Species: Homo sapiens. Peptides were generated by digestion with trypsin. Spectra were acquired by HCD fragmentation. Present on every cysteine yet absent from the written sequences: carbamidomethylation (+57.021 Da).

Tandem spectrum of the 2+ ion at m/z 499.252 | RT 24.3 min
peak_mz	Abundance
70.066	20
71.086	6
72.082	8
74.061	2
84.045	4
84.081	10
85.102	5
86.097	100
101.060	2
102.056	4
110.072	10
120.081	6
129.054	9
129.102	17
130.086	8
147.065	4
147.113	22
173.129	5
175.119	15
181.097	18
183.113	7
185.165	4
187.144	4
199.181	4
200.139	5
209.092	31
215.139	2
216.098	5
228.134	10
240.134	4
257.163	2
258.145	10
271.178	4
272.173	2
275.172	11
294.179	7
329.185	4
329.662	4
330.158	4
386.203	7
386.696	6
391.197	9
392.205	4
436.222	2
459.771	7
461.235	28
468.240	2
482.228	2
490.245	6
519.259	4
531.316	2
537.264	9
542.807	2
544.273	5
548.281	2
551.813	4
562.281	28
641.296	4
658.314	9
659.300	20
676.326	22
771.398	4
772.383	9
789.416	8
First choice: [Gln->pyro-Glu]-QPLNTGEQK
Assignment confidence: 0.99
PTMs: cyclisation to pyroglutamate on the N-terminus
Molecular formula: C42H68N12O16
Monoisotopic mass: 996.4876 Da
Cleavages seen: 6 of 8
Source protein: Ubiquitin carboxyl-terminal hydrolase 34 (USP34, Q70CQ2)
Position in protein: 1969-1977
Order not shown by the fragments: Q1-P2, G6-E7
Fragment matches:
* 147.113 = y1
* 275.172 = y2
* 461.235 = y4
* 562.281 = y5
* 676.326 = y6
* 789.416 = y7
* 209.092 = b2
* 436.222 = b4
* 537.264 = b5
* 129.102 = y1-H2O
* 130.086 = y1-NH3
* 257.163 = y2-H2O
* 258.145 = y2-NH3
* 386.203 = y3-H2O
* 544.273 = y5-H2O
* 658.314 = y6-H2O
* 659.300 = y6-NH3
* 329.662 = y6-H2O++
* 771.398 = y7-H2O
* 772.383 = y7-NH3
* 386.696 = y7-NH3++
* 519.259 = b5-H2O
* 84.045 = a1
* 181.097 = a2
* 294.179 = a3
* 490.245 = precursor-H2O++
* 200.139 = internal-LN-CO
* 216.098 = internal-NT
* 228.134 = internal-LN
* 329.185 = internal-LNT
* 70.066 = immonium P
* 74.061 = immonium T
* 84.081 = immonium K-NH3
* 86.097 = immonium L/I
* 102.056 = immonium E